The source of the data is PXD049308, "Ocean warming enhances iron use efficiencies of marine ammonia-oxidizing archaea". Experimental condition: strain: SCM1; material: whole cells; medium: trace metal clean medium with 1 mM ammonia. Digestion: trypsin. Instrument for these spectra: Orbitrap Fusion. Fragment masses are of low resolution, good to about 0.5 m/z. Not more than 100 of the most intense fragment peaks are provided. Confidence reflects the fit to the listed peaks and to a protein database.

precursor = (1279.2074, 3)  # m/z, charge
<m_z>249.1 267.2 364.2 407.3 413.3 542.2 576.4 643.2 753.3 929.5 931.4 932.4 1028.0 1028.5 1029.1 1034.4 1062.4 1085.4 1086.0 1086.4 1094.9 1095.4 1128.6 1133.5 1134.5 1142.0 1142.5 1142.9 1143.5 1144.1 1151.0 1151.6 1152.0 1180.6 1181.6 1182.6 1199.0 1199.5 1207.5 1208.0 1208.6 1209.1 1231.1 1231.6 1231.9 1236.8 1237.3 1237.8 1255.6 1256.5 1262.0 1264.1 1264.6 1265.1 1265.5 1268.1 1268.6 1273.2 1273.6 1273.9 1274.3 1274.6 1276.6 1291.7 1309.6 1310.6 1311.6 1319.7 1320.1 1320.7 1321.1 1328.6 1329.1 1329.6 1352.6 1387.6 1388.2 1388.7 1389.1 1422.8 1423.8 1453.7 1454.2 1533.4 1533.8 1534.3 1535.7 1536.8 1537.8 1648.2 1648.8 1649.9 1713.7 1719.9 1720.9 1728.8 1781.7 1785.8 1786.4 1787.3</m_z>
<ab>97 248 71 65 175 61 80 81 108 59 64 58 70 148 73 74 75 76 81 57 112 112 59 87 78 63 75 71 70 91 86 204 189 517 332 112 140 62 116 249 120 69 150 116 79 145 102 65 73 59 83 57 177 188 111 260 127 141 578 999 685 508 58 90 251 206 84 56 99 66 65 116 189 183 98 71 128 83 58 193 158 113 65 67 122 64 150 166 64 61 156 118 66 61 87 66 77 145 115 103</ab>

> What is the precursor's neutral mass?
Evaluating 3 × (m/z − 1.00728) gives 3834.600 Da.

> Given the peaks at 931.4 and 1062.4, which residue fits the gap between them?
The distance between the peaks is 131.0, which fits the residue mass of methionine (M), 131.0.

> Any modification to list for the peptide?
Yes, modified as follows: carbamidomethylation on C4, carbamidomethylation on C7, carbamidomethylation on C10 and carbamidomethylation on C14.

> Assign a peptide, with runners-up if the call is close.
* EHDC[Carbamidomethyl]TQC[Carbamidomethyl]MAC[Carbamidomethyl]QEAC[Carbamidomethyl]PTHAILIEPSYQEYHEK, very strong, 99%

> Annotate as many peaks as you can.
{"y3": 413.3, "y4": 576.4, "y9": 1180.6, "y10": 1309.6, "y11": 1422.8, "y12": 1535.7, "y13": 1648.8, "y14": 1719.9, "y17++": 1028.0, "y23++": 1387.6, "b2": 267.2, "b4": 542.2, "b5": 643.2, "b7": 931.4, "b8": 1062.4, "b9": 1133.5, "b14": 1781.7, "b19++": 1151.0, "b20++": 1207.5, "b21++": 1264.1, "b22++": 1328.6, "y10-H2O": 1291.7, "b2-H2O": 249.1, "b3-H2O": 364.2, "b6-H2O": 753.3, "b18-H2O++": 1085.4, "b22-H2O++": 1319.7, "a8": 1034.4, "p-H2O+++": 1273.6, "b9 isotope": 1134.5, "y9 isotope": 1181.6, "y10 isotope": 1310.6, "y11 isotope": 1423.8, "y12 isotope": 1536.8, "y13 isotope": 1649.9}

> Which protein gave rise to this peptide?
4Fe-4S ferredoxin iron-sulfur binding domain protein (Nmar_0239, A9A307), residues 129 to 159.

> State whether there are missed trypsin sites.
None present.

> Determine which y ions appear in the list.
y3, y4, y9, y10, y11, y12, y13, y14, y17 and y23.

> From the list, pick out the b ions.
b2, b4, b5, b7, b8, b9, b14, b19, b20, b21 and b22.